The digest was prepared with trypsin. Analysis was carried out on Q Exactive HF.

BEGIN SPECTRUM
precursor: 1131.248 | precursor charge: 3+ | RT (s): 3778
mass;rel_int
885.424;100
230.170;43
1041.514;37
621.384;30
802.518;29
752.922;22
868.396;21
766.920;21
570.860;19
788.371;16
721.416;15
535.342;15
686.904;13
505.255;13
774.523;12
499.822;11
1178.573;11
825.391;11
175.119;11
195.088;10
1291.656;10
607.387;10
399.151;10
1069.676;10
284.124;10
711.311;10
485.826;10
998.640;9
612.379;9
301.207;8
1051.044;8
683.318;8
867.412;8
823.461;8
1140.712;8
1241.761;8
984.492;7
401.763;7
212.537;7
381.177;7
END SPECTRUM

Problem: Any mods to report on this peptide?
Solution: Yes, this peptide has a TMT 6/10/11-plex tag on the N-terminus, a TMT 6/10/11-plex tag on K4, carbamidomethylation on C11 and carbamidomethylation on C26.

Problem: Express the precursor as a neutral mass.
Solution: Subtract 1.00728 from the m/z and multiply the result by 3: 3390.722 Da.

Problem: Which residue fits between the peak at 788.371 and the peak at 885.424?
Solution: Subtraction gives 97.053, which matches the residue mass of proline (P) (97.053).

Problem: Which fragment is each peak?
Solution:
y(1) +R: 175.119
y(4) +C(cam)AV: 505.255
y(7) +PGE: 788.371
y(8) +P: 885.424
y(9) +V: 984.492
y(10) +G: 1041.514
y(11) +H: 1178.573
y(12) +L: 1291.656
b(1) +(tmt)-A: 301.207
b(4) +SGK(tmt): 802.518
b(4)²⁺: 401.763
b(6) +PV: 998.640
b(6)²⁺: 499.822
b(7) +A: 1069.676
b(7)²⁺: 535.342
b(8) +A: 1140.712
b(8)²⁺: 570.860
b(9) +T: 1241.761
b(9)²⁺: 621.384
b(10)²⁺ +M: 686.904
b(11)²⁺ +C(cam): 766.920
b(12)²⁺ +I: 823.461
b(17)²⁺: 1051.044
y(8)-H2O: 867.412
y(8)-NH3: 868.396
b(9)-H2O²⁺: 612.379
a(4): 774.523
HG internal: 195.088
GPE internal: 284.124
PPGE internal: 381.177
PEGD internal: 399.151
cleaved tag: 230.170

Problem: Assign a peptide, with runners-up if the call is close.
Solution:
  (tmt)-ASGK(tmt)PVAATMC(cam)IGPEGDLHGVPPGEC(cam)AVR	99%